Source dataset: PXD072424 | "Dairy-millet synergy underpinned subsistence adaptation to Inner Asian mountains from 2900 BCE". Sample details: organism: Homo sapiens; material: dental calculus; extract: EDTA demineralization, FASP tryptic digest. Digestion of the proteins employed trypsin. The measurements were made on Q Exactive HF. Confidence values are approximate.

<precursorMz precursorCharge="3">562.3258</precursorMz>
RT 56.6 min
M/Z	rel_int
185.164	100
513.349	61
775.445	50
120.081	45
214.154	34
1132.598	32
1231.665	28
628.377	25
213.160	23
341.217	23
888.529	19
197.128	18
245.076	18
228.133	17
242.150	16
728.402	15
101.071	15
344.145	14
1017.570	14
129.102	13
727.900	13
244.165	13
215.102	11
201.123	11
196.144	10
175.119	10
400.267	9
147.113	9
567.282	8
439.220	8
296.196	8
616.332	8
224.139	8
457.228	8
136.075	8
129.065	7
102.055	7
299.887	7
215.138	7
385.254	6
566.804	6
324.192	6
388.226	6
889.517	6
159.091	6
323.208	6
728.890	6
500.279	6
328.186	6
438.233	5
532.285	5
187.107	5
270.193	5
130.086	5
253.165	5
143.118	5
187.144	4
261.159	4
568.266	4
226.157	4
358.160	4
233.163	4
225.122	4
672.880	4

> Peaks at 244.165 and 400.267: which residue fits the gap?
The observed gap, 156.102, agrees with the residue mass of arginine (R), 156.101.

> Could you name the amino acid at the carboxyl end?
K, that is, lysine.

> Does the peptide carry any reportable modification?
Modifications to report: none.

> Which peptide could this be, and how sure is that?
LVQIVDEIFDLRPK
Confidence in the match: very high
Alternative assignments: none found

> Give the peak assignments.
imm. Q at 101.071; imm. E at 102.055; imm. F at 120.081; y1-H2O at 129.102; y1-NH3 at 130.086; y1 at 147.113; a2 at 185.164; int VD-CO at 187.107; b2 at 213.160; int QI-CO at 214.154; int VD at 215.102; y2-H2O at 226.157; int VQ at 228.133; int IF-CO at 233.163; int QI at 242.150; y2 at 244.165; int DE at 245.076; int IF at 261.159; int LR at 270.193; b3-H2O at 323.208; b3-NH3 at 324.192; int IVD at 328.186; b3 at 341.217; int VDE at 344.145; int DEI at 358.160; y6++ at 388.226; y3 at 400.267; int IVDE at 457.228; y8-H2O++ at 500.279; y4 at 513.349; int FDLR at 532.285; y9++ at 566.804; y10++ at 616.332; y5 at 628.377; y11++ at 672.880; y12-H2O++ at 727.900; y12-H2O++ isotope at 728.402; y6 at 775.445; y7 at 888.529; y8 at 1017.570; y9 at 1132.598; y10 at 1231.665

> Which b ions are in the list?
b2 and b3.

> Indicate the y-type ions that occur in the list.
y1, y2, y3, y4, y5, y6, y7, y8, y9, y10 and y11.

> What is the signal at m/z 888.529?
You are looking at y7 at m/z 888.529, which corresponds to the last 7 residues (IFDLRPK), charge 1+.

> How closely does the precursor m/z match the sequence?
The m/z should be 562.3259 in theory, so the error is -0.2 ppm.